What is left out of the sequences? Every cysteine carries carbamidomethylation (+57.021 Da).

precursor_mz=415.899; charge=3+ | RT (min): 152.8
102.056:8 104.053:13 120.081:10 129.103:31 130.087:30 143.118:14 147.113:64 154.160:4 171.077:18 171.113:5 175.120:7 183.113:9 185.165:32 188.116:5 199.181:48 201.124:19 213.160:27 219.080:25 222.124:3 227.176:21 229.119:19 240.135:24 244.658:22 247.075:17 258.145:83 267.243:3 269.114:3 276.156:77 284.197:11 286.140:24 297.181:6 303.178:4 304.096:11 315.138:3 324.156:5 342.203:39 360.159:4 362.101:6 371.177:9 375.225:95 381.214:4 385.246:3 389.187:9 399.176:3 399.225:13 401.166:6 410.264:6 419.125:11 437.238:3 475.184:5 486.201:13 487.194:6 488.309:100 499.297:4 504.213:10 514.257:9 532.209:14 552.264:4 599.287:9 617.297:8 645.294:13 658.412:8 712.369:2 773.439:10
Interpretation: LLDMDGIIVEK (confidence 99%)
Mods: none; Calculated mass: 1244.6686 Da; Share of listed intensity explained: 81%; Backbone bonds with an ion: 9 of 10; Order not shown by the fragments: none
Peaks accounted for: {"102.056": "Imm-E", "104.053": "Imm-M", "129.103": "y1-H2O", "130.087": "y1-NH3", "143.118": "internal GI-CO", "147.113": "y1", "171.113": "internal GI", "185.165": "internal IV-CO", "188.116": "y3++", "199.181": "a2", "201.124": "internal LD-CO", "213.160": "internal IV", "219.080": "internal DM-CO", "227.176": "b2", "229.119": "internal LD", "244.658": "y4++", "247.075": "internal DM", "258.145": "y2-H2O", "276.156": "y2", "284.197": "internal GII", "286.140": "internal DGI", "304.096": "internal MDG", "342.203": "b3", "360.159": "internal LDM", "362.101": "internal DMD", "375.225": "y3", "399.225": "internal DGII", "419.125": "internal DMDG", "475.184": "internal LDMD", "488.309": "y4", "617.297": "a6", "645.294": "b6", "658.412": "y6", "773.439": "y7"}

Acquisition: Source species: Homo sapiens. The sample: material: colorectal tissue, microdissected cells (FFPE); clinical group: adenoma. Peptides were generated by digestion with trypsin. Acquired with HCD fragmentation.